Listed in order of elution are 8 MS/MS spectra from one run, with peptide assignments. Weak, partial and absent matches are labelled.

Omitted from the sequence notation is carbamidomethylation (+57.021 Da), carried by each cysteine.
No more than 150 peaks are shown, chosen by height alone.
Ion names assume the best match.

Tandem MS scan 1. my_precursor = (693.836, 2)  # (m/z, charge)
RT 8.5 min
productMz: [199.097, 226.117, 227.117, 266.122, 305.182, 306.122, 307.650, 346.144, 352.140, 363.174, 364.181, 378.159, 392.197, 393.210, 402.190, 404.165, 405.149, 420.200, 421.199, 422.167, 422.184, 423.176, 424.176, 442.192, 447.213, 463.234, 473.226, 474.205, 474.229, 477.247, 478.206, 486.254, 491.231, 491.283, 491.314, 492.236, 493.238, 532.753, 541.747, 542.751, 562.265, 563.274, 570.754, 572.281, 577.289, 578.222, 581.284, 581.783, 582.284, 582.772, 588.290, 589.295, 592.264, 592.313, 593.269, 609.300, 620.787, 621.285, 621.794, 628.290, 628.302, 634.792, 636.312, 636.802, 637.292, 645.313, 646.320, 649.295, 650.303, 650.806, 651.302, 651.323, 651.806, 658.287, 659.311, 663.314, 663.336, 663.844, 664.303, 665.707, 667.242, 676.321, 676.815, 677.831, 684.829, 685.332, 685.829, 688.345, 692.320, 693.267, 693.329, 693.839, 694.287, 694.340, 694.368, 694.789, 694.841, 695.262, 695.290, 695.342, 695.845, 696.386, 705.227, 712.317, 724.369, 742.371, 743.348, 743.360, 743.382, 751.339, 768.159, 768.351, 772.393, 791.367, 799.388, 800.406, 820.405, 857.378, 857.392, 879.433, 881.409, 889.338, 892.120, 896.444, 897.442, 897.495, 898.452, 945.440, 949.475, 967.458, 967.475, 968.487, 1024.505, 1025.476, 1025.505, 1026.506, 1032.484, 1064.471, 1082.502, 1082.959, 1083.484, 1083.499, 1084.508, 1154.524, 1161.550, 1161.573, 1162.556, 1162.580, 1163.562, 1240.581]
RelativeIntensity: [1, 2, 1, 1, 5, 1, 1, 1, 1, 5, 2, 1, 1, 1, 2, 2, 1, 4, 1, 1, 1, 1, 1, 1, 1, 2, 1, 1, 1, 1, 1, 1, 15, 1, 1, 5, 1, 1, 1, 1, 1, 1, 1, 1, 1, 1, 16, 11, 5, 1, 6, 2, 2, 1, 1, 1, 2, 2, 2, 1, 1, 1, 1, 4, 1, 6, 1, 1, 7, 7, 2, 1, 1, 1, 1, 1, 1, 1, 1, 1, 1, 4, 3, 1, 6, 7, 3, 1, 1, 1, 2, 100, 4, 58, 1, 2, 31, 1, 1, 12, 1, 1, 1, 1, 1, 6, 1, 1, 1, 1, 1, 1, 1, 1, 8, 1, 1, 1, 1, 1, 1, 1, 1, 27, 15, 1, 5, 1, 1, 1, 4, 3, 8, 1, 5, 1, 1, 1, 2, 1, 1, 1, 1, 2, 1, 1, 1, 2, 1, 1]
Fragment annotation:
- 305.18: y3 +ASK
- 1024.51: y12
- 1161.57: y13 +H
- 581.28: y13^2
- 226.12: b2 +PQ
- 363.17: b3 +H
- 420.20: b4 +G
- 491.23: b5 +A
- 588.29: b6 +P
- 645.31: b7 +G
- 742.37: b8 +P
- 799.39: b9 +G
- 896.44: b10 +P
- 967.48: b11 +A
- 1082.50: b12 +D
- 541.75: b12^2
- 1240.58: b14 +AS
- 620.79: b14^2
- 724.37: y8-18
- 879.43: y10-17
- 572.28: y13-18^2
- 636.31: y14-18^2
- 636.80: y14-17^2
- 346.14: b3-17
- 402.19: b4-18
- 473.23: b5-18
- 474.21: b5-17
- 628.29: b7-17
- 949.48: b11-18
- 1064.47: b12-18
- 532.75: b12-18^2
- 684.83: precursor-18^2
- 685.33: precursor-17^2
- 693.84: precursor^2
- 442.19: internal PADAS
- 477.25: internal PGPGPA
- 364.18: b3+i
- 492.24: b5+i
- 493.24: b5+2i
- 581.78: y13^2+i
- 582.28: y13^2+2i
- 589.30: b6+i
- 621.29: b14^2+i
- 646.32: b7+i
- 685.83: precursor-17^2+i
- 694.34: precursor^2+i
- 694.84: precursor^2+2i
- 695.34: precursor^2+3i
- 897.44: b10+i
- 898.45: b10+2i
- 968.49: b11+i
- 1025.51: y12+i
- 1026.51: y12+2i
- 1083.50: b12+i
- 1084.51: b12+2i
Rank 1: PQHGAPGPGPADASK, 0.99
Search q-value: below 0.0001 | Peptide ends: one end was not made by the enzyme

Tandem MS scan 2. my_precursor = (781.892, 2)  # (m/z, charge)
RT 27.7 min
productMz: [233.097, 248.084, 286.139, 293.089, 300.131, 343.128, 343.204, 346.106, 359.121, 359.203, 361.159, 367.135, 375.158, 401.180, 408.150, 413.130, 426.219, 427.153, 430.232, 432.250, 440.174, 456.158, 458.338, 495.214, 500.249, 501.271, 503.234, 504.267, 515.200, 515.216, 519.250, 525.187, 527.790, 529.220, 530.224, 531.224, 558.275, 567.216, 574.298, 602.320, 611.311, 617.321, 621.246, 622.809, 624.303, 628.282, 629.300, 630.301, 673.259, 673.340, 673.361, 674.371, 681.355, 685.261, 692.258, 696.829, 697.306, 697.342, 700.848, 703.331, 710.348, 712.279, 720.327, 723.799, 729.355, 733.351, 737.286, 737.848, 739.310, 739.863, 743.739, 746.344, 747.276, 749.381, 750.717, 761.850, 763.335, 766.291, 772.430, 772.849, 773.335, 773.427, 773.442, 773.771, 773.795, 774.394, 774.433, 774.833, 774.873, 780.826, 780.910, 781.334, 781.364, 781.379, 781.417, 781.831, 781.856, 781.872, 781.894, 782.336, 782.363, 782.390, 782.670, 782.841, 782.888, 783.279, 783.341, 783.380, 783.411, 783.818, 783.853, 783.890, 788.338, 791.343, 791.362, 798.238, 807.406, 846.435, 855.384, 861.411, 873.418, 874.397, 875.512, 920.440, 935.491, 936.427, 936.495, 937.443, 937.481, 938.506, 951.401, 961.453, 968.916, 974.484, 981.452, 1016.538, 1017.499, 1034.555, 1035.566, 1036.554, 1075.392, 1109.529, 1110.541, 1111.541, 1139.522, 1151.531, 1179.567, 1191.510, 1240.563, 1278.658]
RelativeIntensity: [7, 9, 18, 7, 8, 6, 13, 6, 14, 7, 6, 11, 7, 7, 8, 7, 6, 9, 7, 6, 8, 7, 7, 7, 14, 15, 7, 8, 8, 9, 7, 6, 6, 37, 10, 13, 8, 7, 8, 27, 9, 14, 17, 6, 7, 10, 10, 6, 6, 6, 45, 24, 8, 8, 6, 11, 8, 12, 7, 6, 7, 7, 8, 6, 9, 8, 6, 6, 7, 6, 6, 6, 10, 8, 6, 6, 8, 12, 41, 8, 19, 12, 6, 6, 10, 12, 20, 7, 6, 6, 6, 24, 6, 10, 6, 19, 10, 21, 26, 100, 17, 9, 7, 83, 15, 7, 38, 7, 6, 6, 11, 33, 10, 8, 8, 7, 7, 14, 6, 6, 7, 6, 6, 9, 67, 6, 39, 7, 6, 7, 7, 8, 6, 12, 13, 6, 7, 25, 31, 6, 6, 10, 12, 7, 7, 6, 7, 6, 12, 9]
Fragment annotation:
- 343.20: y3 +PAR
- 430.23: y4 +S
- 501.27: y5 +A
- 602.32: y6 +T
- 673.36: y7 +A
- 772.43: y8 +V
- 935.49: y9 +Y
- 1034.56: y10 +V
- 696.83: y13^2 +DN[+0.9840]Q
- 286.14: b3 +AVD
- 529.22: b5 +N[+0.9840]Q
- 628.28: b6 +V
- 791.36: b7 +Y
- 961.45: b9 +VA
- 1016.54: y10-18
- 737.85: y14-17^2
- 773.34: b7-18
- 530.22: b5+i
- 773.43: y8+i
- 936.50: y9+i
- 1035.57: y10+i
Rank 1: AVDN[+0.9840]QVYVATASPAR, 0.75; AVDNQ[+0.9840]VYVATASPAR, 0.25

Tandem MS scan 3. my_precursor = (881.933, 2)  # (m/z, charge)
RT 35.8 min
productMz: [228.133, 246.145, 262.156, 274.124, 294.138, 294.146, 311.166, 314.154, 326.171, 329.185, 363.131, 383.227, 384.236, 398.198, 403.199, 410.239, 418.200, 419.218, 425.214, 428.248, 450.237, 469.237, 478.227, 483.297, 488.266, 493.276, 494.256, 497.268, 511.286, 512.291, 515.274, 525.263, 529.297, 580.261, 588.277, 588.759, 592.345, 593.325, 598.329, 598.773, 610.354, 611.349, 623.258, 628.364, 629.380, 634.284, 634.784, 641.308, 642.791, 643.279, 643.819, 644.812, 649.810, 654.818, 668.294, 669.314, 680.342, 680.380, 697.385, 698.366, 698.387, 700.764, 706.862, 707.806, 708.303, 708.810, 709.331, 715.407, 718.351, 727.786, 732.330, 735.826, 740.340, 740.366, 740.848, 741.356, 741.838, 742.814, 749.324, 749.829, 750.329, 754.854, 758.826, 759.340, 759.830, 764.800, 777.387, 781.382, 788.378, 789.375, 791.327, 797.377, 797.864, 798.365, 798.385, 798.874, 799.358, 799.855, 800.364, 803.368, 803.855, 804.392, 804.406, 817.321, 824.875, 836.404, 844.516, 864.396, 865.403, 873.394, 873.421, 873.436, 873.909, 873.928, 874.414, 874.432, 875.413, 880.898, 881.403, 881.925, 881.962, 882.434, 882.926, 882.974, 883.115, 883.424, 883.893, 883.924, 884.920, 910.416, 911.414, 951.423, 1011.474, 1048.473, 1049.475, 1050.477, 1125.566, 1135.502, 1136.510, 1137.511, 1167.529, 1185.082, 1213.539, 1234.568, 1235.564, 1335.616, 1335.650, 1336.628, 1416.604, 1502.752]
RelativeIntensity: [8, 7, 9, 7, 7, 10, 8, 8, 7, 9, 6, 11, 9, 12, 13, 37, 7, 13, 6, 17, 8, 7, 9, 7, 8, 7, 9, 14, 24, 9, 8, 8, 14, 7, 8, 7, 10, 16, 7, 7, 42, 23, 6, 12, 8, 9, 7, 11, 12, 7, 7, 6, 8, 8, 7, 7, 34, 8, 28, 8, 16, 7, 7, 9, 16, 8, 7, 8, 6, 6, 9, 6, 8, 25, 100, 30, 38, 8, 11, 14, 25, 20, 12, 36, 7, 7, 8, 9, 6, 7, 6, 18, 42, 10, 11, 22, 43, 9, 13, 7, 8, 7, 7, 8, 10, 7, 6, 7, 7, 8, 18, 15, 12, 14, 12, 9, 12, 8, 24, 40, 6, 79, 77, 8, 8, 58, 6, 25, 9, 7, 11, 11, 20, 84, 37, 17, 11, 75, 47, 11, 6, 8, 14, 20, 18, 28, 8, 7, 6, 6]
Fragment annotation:
- 419.22: y5
- 951.42: y10
- 1048.47: y11 +P
- 1135.50: y12 +S
- 1234.57: y13 +V
- 1335.62: y14 +T
- 228.13: b2 +LN
- 329.19: b3 +T
- 428.25: b4 +V
- 529.30: b5 +T
- 628.36: b6 +V
- 715.41: b7 +S
- 709.33: y15-17^2
- 311.17: b3-18
- 410.24: b4-18
- 511.29: b5-18
- 610.35: b6-18
- 697.39: b7-18
- 698.37: b7-17
- 873.42: precursor-17^2
- 512.29: b5-18+i
- 698.39: b7-18+i
- 873.93: precursor-17^2+i
- 874.43: precursor-17^2+2i
- 1049.48: y11+i
- 1050.48: y11+2i
- 1136.51: y12+i
- 1137.51: y12+2i
- 1235.56: y13+i
- 1336.63: y14+i
Rank 1: LNTVTVSPDGSLCASGGK, 0.99
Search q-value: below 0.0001 | Peptide ends: one end was not made by the enzyme

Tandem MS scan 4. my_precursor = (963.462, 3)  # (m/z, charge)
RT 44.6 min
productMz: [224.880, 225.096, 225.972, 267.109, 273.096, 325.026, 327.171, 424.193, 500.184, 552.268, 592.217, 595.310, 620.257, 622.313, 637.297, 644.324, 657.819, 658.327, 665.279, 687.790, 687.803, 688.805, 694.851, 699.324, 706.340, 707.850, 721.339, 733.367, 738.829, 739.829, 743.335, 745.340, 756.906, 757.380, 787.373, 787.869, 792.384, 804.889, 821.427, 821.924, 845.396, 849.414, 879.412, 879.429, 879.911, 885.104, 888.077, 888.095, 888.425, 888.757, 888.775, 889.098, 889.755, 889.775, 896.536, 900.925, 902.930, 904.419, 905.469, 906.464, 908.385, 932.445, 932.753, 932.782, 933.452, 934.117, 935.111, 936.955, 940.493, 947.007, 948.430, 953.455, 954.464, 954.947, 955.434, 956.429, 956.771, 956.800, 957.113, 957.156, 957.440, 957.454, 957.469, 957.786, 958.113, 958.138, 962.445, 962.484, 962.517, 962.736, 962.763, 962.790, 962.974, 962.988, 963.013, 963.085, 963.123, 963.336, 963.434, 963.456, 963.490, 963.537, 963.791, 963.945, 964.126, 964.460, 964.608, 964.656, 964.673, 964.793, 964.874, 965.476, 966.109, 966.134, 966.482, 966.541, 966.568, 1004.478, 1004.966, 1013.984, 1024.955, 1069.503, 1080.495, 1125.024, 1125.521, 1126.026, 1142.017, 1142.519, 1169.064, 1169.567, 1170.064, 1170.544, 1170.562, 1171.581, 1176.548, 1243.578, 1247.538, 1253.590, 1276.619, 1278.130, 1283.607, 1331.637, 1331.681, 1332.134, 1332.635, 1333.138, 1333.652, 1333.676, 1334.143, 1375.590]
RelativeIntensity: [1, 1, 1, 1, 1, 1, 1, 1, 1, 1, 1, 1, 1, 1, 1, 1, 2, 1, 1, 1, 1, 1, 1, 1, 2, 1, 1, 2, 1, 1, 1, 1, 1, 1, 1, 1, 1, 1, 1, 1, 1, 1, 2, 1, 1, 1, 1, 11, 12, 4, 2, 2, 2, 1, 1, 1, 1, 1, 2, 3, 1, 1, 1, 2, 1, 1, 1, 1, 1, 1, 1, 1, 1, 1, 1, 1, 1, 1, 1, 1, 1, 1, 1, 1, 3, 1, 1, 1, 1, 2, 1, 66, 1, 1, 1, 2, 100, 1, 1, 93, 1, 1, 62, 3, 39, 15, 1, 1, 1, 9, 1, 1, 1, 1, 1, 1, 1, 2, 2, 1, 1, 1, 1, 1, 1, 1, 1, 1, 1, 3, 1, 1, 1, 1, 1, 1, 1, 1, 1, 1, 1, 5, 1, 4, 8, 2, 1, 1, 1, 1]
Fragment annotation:
- 733.37: y6
- 688.81: y11^2
- 936.96: y16^2
- 1332.64: y23^2
- 225.10: b2 +SH
- 637.30: b6
- 879.43: b8 +IE
- 657.82: b12^2
- 756.91: b14^2 +VV
- 1013.98: b18^2
- 845.40: y7-17
- 1247.54: y10-18
- 1004.97: b18-18^2
- 957.47: precursor-18^3
- 963.46: precursor^3
- 963.79: precursor^3+i
- 964.13: precursor^3+2i
- 964.46: precursor^3+3i
- 1333.14: y23^2+i
Rank 1: SHPEVSIEHLGQVVQ[-17.0265]CSREEGLVCR, 0.35; other, 0.65

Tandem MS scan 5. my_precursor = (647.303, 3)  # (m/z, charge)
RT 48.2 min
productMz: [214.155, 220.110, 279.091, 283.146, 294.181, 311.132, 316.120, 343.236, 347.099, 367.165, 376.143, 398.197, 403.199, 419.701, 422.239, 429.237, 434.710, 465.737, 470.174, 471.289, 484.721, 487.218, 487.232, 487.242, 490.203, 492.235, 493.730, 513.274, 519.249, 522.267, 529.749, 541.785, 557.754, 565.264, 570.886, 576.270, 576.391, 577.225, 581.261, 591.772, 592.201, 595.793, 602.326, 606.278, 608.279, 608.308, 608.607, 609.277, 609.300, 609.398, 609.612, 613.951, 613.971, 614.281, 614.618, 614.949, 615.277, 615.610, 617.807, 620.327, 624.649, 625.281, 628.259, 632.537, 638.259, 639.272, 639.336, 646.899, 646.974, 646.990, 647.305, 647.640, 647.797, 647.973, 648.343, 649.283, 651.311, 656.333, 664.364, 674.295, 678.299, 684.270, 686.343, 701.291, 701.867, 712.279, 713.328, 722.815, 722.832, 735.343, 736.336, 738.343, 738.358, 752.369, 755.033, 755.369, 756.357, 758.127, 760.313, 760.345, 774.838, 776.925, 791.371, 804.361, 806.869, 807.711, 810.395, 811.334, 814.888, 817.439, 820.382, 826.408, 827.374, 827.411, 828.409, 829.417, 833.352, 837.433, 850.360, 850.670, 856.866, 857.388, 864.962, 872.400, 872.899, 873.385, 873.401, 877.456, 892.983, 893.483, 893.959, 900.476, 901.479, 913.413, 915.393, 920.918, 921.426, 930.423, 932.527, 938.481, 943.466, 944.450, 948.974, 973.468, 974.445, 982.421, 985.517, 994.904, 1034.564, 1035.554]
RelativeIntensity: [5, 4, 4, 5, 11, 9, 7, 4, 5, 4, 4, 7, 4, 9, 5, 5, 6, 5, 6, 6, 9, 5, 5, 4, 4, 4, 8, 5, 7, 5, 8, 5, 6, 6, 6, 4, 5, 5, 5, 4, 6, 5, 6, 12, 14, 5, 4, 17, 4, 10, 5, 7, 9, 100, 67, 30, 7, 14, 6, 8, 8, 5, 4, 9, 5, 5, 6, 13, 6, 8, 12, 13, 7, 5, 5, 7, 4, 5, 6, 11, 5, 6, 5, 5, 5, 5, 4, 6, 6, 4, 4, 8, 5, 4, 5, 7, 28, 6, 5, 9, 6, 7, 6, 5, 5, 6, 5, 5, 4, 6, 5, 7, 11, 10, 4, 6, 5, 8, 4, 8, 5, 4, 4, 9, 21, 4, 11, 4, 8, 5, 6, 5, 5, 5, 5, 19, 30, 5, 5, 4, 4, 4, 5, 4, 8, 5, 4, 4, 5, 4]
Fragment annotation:
- 294.18: y2 +FK
- 608.31: y5 +NAE
- 755.37: y6 +F
- 826.41: y7 +A
- 973.47: y8 +F
- 487.24: y8^2
- 609.28: y10^2 +N[+0.9840]E
- 814.89: y14^2
- 872.40: y15^2 +D
- 920.92: y16^2 +P
- 614.28: y16^3
- 419.70: b8^2
- 557.75: b10^2 +EF
- 738.34: y6-17
- 713.33: y12-18^2
- 820.38: b8-18
- 647.31: precursor^3
- 614.62: y16^3+i
- 614.95: y16^3+2i
- 647.64: precursor^3+i
- 647.97: precursor^3+2i
- 921.43: y16^2+i
Rank 1: VPDGKPEN[+0.9840]EFAFNAEFK, 0.85; other, 0.15
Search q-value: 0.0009

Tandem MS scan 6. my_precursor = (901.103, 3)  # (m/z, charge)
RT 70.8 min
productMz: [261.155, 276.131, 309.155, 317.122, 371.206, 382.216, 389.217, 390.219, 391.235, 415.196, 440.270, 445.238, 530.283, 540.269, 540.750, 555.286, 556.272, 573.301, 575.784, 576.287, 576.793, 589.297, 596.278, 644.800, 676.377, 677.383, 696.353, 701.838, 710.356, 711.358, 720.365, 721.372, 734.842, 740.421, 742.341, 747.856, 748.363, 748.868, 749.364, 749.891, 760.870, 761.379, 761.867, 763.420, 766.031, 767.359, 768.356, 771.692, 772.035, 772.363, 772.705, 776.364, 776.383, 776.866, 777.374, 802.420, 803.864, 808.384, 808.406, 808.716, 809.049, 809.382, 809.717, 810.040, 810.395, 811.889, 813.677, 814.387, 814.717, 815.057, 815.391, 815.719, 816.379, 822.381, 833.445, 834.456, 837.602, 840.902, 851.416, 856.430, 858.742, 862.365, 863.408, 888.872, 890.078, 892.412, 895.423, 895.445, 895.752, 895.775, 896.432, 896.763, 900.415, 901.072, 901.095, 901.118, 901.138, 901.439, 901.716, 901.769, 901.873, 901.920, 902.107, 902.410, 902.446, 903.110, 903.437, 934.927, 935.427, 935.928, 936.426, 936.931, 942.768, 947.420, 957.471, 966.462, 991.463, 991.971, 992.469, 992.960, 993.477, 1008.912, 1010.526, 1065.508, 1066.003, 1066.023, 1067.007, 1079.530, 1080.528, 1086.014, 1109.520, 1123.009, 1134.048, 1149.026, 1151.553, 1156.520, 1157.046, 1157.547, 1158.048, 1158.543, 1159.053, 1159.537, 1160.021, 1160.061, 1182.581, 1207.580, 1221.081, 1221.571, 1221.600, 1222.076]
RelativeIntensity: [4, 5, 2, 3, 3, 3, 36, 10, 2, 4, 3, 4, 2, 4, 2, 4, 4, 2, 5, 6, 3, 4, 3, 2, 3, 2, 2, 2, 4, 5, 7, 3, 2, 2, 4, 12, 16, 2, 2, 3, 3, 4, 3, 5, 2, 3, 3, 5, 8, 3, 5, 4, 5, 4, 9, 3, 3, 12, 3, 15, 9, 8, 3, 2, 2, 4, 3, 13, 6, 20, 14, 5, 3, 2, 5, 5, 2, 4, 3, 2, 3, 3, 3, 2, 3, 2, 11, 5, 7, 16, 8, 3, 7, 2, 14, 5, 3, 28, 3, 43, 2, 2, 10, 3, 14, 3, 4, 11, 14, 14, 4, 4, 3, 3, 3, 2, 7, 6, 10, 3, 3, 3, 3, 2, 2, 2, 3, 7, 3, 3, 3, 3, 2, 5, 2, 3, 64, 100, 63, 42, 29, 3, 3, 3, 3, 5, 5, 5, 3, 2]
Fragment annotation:
- 391.24: y3 +IMK
- 856.43: y7
- 957.47: y8 +T
- 776.38: y14^2
- 840.90: y15^2 +E
- 934.93: y17^2 +GM
- 991.46: y18^2 +I
- 1157.05: y21^2 +PSF
- 1221.08: y22^2 +Q
- 814.39: y22^3
- 863.41: y23^3 +F
- 261.16: b2 +LF
- 389.22: b3 +Q
- 573.30: b5 +PS
- 720.37: b6 +F
- 833.45: b7 +I
- 808.41: b15^2
- 767.36: y14-18^2
- 371.21: b3-18
- 555.29: b5-18
- 556.27: b5-17
- 895.42: precursor-17^3
- 390.22: b3+i
- 721.37: b6+i
- 814.72: y22^3+i
- 895.75: precursor-17^3+i
- 935.43: y17^2+i
- 935.93: y17^2+2i
- 936.43: y17^2+3i
- 991.97: y18^2+i
- 992.47: y18^2+2i
- 1157.55: y21^2+i
- 1158.05: y21^2+2i
- 1158.54: y21^2+3i
Rank 1: LFQPSFIGMESAGIHETTYNSIMK, 0.90
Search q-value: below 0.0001 | Peptide ends: one end was not made by the enzyme

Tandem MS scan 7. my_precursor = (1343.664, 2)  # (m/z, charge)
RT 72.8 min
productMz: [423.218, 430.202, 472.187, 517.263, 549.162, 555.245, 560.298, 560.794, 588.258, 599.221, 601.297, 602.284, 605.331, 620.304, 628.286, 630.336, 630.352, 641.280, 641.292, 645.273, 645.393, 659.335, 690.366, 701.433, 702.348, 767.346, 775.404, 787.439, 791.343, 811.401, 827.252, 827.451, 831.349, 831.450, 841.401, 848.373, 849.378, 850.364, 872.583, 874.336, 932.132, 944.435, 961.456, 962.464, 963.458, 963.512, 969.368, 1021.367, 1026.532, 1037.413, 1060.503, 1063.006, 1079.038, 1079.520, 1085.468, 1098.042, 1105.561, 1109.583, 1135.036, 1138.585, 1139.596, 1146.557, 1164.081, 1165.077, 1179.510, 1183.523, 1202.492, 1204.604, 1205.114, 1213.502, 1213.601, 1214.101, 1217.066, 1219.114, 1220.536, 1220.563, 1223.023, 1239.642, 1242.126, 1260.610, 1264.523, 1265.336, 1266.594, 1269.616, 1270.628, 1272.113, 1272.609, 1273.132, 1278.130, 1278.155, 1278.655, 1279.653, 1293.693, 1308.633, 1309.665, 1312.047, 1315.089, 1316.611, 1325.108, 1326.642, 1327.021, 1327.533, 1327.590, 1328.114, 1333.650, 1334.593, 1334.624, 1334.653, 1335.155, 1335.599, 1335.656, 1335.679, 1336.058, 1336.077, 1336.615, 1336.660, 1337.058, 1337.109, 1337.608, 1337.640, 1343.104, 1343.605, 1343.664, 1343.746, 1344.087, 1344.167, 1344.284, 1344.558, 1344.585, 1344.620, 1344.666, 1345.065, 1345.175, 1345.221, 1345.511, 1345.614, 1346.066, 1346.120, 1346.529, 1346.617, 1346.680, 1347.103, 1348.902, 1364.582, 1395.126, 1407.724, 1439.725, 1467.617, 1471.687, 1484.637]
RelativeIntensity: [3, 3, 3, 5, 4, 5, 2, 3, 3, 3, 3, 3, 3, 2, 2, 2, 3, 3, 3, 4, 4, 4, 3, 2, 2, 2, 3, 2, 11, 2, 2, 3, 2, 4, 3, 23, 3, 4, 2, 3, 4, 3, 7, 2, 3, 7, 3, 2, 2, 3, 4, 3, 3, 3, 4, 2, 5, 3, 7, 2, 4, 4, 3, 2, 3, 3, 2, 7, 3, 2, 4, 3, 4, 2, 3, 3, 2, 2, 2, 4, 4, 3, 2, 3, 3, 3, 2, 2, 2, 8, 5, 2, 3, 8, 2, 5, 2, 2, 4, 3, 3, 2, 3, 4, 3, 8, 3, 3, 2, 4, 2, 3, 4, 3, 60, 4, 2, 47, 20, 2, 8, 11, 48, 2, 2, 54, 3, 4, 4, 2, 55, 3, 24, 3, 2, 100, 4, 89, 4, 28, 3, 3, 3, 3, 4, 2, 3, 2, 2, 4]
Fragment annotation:
- 791.34: y9
- 848.37: y10 +G
- 961.46: y11 +I
- 1220.56: y13 +CV
- 1333.65: y14 +L
- 831.45: b8
- 1138.59: b11 +HGI
- 1239.64: b12 +T
- 1063.01: b21^2
- 1213.60: b24^2 +SLT
- 1242.13: b25^2 +G
- 601.30: y7-18
- 602.28: y7-17
- 831.35: y10-17
- 944.44: y11-17
- 1316.61: y14-17
- 1146.56: y23-18^2
- 1335.68: b13-18
- 1336.66: b13-17
- 1098.04: b22-17^2
- 1204.60: b24-18^2
- 1343.66: precursor^2
- 849.38: y10+i
- 962.46: y11+i
- 1205.11: b24-18^2+i
- 1214.10: b24^2+i
- 1334.65: y14+i
- 1335.66: y14+2i
- 1344.17: precursor^2+i
Rank 1: AAAYNLVQHGITNLCVIGGDGSLTGAN, 0.85; other, 0.15
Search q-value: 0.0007 | Peptide ends: one end was not made by the enzyme

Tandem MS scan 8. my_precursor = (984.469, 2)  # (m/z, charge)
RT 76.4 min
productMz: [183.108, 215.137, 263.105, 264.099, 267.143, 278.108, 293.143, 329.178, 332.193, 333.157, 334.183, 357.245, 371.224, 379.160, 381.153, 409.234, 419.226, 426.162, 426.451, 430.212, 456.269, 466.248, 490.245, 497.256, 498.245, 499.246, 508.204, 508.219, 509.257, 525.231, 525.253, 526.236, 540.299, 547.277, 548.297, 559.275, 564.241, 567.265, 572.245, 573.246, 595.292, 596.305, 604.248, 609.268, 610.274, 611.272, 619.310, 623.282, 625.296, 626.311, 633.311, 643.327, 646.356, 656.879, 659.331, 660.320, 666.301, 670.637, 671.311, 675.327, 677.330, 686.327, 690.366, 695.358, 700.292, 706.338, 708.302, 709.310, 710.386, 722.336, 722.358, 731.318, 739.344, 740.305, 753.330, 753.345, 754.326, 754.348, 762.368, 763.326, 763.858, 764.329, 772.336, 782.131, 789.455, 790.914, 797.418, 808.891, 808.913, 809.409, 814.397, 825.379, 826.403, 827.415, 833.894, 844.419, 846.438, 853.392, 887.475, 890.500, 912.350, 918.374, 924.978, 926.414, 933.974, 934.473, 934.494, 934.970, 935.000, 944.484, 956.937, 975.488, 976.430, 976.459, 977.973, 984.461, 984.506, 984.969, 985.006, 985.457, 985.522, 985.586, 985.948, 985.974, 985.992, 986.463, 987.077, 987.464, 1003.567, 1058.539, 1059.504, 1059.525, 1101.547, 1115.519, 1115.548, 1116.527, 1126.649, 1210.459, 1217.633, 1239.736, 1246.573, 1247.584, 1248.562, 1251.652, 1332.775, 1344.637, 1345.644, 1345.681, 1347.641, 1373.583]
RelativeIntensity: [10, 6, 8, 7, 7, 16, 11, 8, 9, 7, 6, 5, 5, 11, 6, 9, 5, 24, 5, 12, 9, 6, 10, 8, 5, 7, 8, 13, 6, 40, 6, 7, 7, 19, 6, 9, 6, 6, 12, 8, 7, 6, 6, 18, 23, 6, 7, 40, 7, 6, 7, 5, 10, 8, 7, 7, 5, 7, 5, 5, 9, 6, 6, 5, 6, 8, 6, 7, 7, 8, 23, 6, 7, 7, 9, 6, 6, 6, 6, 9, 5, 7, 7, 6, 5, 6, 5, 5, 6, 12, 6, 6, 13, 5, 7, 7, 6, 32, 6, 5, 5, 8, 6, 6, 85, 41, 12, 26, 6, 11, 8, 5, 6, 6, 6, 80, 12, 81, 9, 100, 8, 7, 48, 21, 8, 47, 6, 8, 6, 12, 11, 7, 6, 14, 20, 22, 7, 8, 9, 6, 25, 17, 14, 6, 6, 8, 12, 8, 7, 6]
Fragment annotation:
- 1115.55: y10
- 1246.57: y11 +M
- 1345.64: y12 +V
- 215.14: b2 +LT
- 329.18: b4 +GG
- 623.28: b6 +YM
- 722.36: b7 +V
- 853.39: b8 +M
- 1373.58: b13
- 595.29: a6
- 984.46: precursor^2
- 984.97: precursor^2+i
- 1247.58: y11+i
Rank 1: LTGGYMVMGDSFNTSLFK, 0.45; other, 0.55

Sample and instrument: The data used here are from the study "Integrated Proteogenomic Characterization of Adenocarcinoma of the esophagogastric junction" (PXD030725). In terms of species, the sample is from Homo sapiens. Experimental condition: material: esophagogastric junction tissue. Proteolysis was carried out with trypsin. The instrument in this experiment was autoflex.